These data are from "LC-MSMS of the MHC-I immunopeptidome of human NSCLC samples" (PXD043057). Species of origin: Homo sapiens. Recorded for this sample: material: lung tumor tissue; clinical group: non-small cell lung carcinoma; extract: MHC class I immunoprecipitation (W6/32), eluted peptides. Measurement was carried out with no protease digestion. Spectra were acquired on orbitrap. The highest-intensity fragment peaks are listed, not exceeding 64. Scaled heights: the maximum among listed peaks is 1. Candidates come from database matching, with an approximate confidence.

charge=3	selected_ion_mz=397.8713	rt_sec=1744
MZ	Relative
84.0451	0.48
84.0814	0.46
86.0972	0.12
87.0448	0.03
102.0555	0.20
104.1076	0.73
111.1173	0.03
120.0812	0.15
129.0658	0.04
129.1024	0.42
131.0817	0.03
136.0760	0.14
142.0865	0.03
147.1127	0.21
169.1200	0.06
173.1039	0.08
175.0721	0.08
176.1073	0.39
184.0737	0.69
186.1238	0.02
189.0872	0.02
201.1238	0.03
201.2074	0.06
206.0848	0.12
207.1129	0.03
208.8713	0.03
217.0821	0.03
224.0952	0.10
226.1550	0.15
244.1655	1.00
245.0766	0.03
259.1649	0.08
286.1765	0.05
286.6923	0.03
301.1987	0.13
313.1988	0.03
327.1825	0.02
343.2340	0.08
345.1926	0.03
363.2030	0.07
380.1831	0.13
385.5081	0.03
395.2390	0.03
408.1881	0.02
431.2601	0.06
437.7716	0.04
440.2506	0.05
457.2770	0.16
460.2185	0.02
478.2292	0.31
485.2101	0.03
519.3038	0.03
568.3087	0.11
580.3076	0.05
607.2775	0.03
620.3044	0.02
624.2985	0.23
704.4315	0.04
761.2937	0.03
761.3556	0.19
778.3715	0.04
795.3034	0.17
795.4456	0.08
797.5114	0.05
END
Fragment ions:
147.1127 y1
244.1655 y2
343.2340 y3
457.2770 y4
363.2030 b3
478.2292 b4
607.2775 b5
129.1024 y1-H2O
226.1550 y2-H2O
440.2506 y4-NH3
568.3087 y5-NH3
345.1926 b3-H2O
460.2185 b4-H2O
84.0451 E-H2O immonium
84.0814 K-NH3 immonium
102.0555 E immonium
120.0812 F immonium
Proposed peptide: KSFDEQNVPK [99%]
PTMs: none; Elemental formula: C52H82N14O18; Bond coverage: 7 of 9; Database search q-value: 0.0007; From protein: Supervillin (SVIL, O95425); Precursor neutral mass: 1190.592 Da